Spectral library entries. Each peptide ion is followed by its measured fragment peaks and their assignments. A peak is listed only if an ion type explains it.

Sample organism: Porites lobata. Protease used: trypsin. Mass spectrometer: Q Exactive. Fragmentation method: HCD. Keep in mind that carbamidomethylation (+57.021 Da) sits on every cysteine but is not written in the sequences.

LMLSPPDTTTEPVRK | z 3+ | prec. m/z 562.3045
129.102[8] <y1-H2O>
147.113[8] <y1>
217.137[47] <a2>
245.132[24] <b2>
310.140[4] <int. PPD>
499.335[10] <y4>
572.303[12] <y10++>
611.824[6] <y11-H2O++>
620.830[100] <y11++>
664.346[11] <y12++>
830.473[4] <y7>
931.523[5] <y8>
1143.600[15] <y10>
Conf.: very strong

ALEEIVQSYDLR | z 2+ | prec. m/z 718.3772
101.071[21] <immonium Q>
157.134[96] <a2>
175.119[24] <y1>
185.128[85] <b2>
288.203[77] <y2>
314.170[30] <b3>
354.166[12] <int. LEE-H2O>
372.176[22] <int. LEE>
403.230[16] <y3>
428.250[21] <int. IVQS>
443.213[47] <b4>
653.324[34] <y5>
763.372[15] <y6-H2O>
764.355[15] <y6-NH3>
781.384[66] <y6>
880.451[100] <y7>
993.536[41] <y8>
1122.575[32] <y9>
1251.621[29] <y10>
Conf.: very strong

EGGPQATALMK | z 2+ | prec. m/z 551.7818
84.045[11] <immonium E-H2O>
84.081[13] <immonium K-NH3>
86.097[25] <immonium L/I>
101.071[24] <immonium Q>
102.055[11] <a1>
104.053[18] <immonium M>
127.087[22] <int. GP-CO>
129.102[19] <y1-H2O>
130.086[25] <y1-NH3>
147.113[63] <y1>
155.081[35] <int. GP>
169.061[25] <b2-H2O>
173.092[5] <int. AT>
226.118[61] <int. PQ>
260.143[8] <y2-H2O>
278.153[46] <y2>
283.140[28] <int. GPQ>
286.176[11] <int. TAL>
297.156[6] <int. PQA>
323.136[10] <b4-H2O>
340.162[40] <int. GGPQ>
357.212[7] <int. ATAL>
391.237[16] <y3>
421.726[43] <y8-NH3++>
430.239[100] <y8++>
450.235[9] <y9-NH3++>
451.194[25] <b5-H2O>
458.750[12] <y9++>
462.274[28] <y4>
522.231[14] <b6-H2O>
563.322[57] <y5>
616.348[5] <y6-H2O>
634.359[91] <y6>
745.390[32] <y7-NH3>
762.418[20] <y7>
859.471[8] <y8>
916.490[8] <y9>
Conf.: very strong

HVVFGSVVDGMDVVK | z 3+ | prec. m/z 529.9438
110.072[39] <immonium H>
120.081[100] <immonium F>
129.102[55] <y1-H2O>
130.086[24] <y1-NH3>
147.113[39] <y1>
169.097[6] <int. SV-H2O>
173.129[6] <y3++>
187.108[8] <int. SV>
209.140[21] <a2>
215.103[18] <int. VD>
237.134[29] <b2>
246.181[13] <y2>
304.097[14] <int. DGM>
305.161[13] <b6-H2O++>
318.192[13] <b3-H2O>
336.203[21] <b3>
403.166[6] <int. VDGM>
419.124[14] <int. DGMD>
445.214[19] <int. MDVV>
460.278[6] <y4>
540.293[12] <b5>
609.314[52] <b6-H2O>
627.326[40] <b6>
648.338[46] <y6>
698.396[8] <a7>
708.384[22] <b7-H2O>
726.392[26] <b7>
763.366[78] <y7>
862.434[28] <y8>
Conf.: very strong

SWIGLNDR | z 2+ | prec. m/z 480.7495
86.097[55] <immonium L/I>
87.056[2] <immonium N>
112.087[1] <immonium R-NH3>
143.118[6] <int. IG-CO>
158.092[3] <y1-NH3>
159.091[6] <immonium W>
171.113[3] <int. IG>
175.119[23] <y1>
246.124[85] <a2>
256.108[2] <b2-H2O>
274.118[100] <b2>
290.145[2] <y2>
387.163[4] <y3-NH3>
404.188[9] <y3>
517.273[10] <y4>
574.294[76] <y5>
670.352[2] <y6-NH3>
687.378[65] <y6>
Conf.: very strong